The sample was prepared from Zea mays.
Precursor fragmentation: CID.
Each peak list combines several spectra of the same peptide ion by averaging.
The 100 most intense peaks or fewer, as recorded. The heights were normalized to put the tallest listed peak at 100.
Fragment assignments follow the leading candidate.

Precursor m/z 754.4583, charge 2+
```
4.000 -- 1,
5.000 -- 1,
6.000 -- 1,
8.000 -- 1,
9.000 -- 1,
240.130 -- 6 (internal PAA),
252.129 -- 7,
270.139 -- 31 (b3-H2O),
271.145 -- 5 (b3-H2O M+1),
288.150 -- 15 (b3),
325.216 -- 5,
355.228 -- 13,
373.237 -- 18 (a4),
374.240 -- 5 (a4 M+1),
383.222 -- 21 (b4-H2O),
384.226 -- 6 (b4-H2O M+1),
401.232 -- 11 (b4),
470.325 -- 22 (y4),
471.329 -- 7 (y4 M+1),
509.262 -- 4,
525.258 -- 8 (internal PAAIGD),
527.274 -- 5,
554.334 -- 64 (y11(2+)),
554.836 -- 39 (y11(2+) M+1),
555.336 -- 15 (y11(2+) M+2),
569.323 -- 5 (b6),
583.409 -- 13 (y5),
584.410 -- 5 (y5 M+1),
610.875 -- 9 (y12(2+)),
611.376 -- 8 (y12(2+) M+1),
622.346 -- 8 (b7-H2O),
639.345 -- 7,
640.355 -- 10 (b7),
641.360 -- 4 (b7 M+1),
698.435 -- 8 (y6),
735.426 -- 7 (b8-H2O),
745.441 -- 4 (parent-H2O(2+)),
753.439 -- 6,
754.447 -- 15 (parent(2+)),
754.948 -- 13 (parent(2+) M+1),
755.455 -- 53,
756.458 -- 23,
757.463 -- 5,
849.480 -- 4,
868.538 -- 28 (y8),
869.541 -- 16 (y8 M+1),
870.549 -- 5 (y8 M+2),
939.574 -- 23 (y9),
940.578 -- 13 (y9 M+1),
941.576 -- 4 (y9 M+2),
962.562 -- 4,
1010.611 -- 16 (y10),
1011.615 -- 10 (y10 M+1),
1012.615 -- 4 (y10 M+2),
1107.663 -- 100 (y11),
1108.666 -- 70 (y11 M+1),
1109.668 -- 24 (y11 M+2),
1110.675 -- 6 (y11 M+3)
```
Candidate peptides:
1. ISSLPAAIGDLPLLK (confidence 0.99)
Mods: none | Share of listed intensity explained: 83% | Backbone bonds with an ion: 8 of 14 | Residues the ladder does not order: I1-S3, I8-G9, P12-K15